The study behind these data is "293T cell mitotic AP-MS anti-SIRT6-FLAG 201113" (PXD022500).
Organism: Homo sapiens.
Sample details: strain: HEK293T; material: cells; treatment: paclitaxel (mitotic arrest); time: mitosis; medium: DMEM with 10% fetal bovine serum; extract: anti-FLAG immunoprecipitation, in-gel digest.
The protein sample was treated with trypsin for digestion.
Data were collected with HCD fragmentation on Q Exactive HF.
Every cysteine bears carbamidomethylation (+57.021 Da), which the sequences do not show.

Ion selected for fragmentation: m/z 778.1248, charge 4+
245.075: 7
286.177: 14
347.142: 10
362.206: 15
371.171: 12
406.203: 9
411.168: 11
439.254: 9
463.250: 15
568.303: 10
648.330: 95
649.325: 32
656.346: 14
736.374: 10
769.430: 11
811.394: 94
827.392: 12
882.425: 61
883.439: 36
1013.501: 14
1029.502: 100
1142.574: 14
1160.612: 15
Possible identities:
- SVVCPILDEVIM[Oxidation]GYNCTIFAYGQTGTGK - strong, 90%
PTMs: oxidation on M12
Elemental formula: C136H213N33O44S3
Error: +3.0 ppm
Explained intensity: 78%
Backbone bonds with an ion: 11 of 27
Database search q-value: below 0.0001
Protein match: Kinesin-like protein KIF11 (KIF11, P52732)
Location: 84-111
Observed mass: 3108.470 Da
Residues the ladder does not order: S1-V3, C4-I6, D8-E9, V10-T17, G22-Q23, G25-K28
Explained peaks:
mz,ion
245.075,int DE
286.177,b3
362.206,y4
406.203,y8++
439.254,int PILD
463.250,y5
568.303,int PILDE
648.330,y7
656.346,b6
769.430,b7
811.394,y8
882.425,y9
1013.501,b9
1029.502,y10
1142.574,y11